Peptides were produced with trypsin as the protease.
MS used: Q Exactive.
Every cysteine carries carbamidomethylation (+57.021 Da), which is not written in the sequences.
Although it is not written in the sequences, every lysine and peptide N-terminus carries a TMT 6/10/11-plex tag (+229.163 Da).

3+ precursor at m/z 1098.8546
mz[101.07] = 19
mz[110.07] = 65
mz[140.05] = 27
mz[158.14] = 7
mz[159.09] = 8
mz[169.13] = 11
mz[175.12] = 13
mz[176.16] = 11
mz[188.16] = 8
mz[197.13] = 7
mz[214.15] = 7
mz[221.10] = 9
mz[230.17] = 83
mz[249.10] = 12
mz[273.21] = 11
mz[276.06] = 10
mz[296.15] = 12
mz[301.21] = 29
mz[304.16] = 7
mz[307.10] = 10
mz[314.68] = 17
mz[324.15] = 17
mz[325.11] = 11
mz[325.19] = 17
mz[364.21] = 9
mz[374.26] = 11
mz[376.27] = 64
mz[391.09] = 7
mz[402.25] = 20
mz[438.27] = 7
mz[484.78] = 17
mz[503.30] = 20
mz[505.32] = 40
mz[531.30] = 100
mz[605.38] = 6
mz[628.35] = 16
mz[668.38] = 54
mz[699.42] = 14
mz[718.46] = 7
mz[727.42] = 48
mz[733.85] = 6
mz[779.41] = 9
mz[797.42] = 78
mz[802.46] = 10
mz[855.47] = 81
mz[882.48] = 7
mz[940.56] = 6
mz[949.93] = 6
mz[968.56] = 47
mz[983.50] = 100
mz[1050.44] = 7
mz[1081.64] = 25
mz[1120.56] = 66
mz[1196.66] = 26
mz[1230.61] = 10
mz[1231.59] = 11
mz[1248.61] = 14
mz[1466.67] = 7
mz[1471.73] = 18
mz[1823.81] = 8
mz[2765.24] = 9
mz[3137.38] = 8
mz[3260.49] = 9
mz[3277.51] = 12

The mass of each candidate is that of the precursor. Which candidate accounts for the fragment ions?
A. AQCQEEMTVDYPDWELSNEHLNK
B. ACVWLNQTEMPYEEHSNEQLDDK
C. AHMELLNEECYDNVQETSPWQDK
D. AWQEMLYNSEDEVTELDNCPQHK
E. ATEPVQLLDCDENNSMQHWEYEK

Answer E: ATEPVQLLDCDENNSMQHWEYEK.

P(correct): 0.99
What each peak is: 101.07 -> Imm-Q | 110.07 -> Imm-H | 159.09 -> Imm-W | 169.13 -> internal PV-CO | 197.13 -> internal PV | 230.17 -> cleaved tag | 273.21 -> a(1) | 276.06 -> internal DC | 296.15 -> internal HW-CO | 301.21 -> b(1) | 324.15 -> internal HW | 325.19 -> internal PVQ | 374.26 -> a(2) | 376.27 -> y(1) | 391.09 -> internal DCD | 402.25 -> b(2) | 438.27 -> internal PVQL | 503.30 -> a(3) | 505.32 -> y(2) | 531.30 -> b(3) | 628.35 -> b(4) | 668.38 -> y(3) | 699.42 -> a(5) | 727.42 -> b(5) | 733.85 -> y(9)++ | 779.41 -> y(4)-H2O | 797.42 -> y(4) | 855.47 -> b(6) | 940.56 -> a(7) | 968.56 -> b(7) | 983.50 -> y(5) | 1081.64 -> b(8) | 1120.56 -> y(6) | 1196.66 -> b(9) | 1230.61 -> y(7)-H2O | 1231.59 -> y(7)-NH3 | 1248.61 -> y(7) | 1471.73 -> b(11) | 1823.81 -> y(12)